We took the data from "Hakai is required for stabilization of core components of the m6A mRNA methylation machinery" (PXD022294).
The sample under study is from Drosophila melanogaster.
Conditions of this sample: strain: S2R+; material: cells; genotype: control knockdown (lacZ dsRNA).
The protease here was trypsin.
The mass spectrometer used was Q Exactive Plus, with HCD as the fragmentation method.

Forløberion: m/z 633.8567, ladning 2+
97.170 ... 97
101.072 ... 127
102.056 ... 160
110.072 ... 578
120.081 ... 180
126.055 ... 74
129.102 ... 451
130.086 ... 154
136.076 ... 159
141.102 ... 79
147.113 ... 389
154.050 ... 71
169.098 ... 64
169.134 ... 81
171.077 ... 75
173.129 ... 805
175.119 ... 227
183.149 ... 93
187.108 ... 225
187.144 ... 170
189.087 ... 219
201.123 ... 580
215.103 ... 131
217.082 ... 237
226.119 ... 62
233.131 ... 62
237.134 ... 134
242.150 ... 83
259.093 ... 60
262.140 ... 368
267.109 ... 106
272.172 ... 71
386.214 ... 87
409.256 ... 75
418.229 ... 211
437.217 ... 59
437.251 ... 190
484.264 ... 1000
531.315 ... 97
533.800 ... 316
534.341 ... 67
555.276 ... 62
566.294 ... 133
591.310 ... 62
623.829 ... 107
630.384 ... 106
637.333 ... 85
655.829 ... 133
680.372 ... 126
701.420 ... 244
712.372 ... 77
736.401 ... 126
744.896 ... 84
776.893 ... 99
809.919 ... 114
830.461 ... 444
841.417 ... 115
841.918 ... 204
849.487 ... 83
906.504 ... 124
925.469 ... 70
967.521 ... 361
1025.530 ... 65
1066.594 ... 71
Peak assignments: y9++ at 484.264 | a2 at 173.129 | b2 at 201.123 | Imm-H at 110.072 | y1-H2O at 129.102 | y8 at 830.461 | y1 at 147.113 | y2 at 262.140 | y9 at 967.521 | y10++ at 533.800 | y7 at 701.420 | internal-VD-CO at 187.108 | y4 at 418.229 | b4 at 437.251 | y1-NH3 at 130.086 | internal-VH at 237.134 | b5 at 566.294 | internal-VD at 215.103 | b7 at 736.401 | b9 at 906.504 | internal-HQ(deam) at 267.109 | y6 at 630.384 | y5 at 531.315 | b6 at 637.333 | b8 at 849.487 | a4 at 409.256 | y10 at 1066.594 | internal-VHQ(deam)A at 437.217
Candidate peptides: {"SLVHQ(deam)AVLGVDK": "99%"}
PTMs: deamidation on Q5; Molecular formula: C56H95N15O18; Theoretical neutral mass: 1265.6980 Da; Share of listed intensity explained: 66%; From protein: Vinculin (Vinc, O46037); Precursor neutral mass: 1265.699 Da